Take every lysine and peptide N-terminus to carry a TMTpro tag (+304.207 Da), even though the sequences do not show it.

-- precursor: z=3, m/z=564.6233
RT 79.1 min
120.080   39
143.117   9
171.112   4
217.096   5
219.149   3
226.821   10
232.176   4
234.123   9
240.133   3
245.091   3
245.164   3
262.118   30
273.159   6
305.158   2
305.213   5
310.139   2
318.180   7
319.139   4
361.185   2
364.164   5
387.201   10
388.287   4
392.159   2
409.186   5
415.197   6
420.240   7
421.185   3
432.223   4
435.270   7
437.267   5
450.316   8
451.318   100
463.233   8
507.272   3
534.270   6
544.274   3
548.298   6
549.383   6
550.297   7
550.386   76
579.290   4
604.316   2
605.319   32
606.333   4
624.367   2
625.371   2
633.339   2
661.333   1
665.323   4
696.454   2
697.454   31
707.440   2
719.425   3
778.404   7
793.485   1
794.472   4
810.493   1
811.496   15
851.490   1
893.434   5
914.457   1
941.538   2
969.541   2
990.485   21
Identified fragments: 435.270 y3 +IFR | 550.297 y4 +D | 665.323 y5 +D | 778.404 y6 +L | 893.434 y7 +D | 990.485 y8 +P | 544.274 y9^2+ +P | 420.240 b1 +D | 548.298 b2 +Q | 605.319 b3 +G | 914.457 b6 +PPD | 305.158 y2-NH3 | 310.139 internal-PPD | 120.080 immonium F | 305.213 tag ion
Assignment: DQGPPDLDDIFR
Certainty: very strong
Formula: C68[13C]7H115N17[15N]2O25 | Calculated mass: 1690.8487 Da | Precursor error: -0.4 ppm | Share of listed intensity explained: 25% | Bonds covered: 9 of 11 | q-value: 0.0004 | Neutral mass: 1690.848 Da | Stretches of unproven order: I10-R12

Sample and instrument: Proteolytic enzyme: trypsin. Acquisition instrument: Orbitrap Fusion Lumos.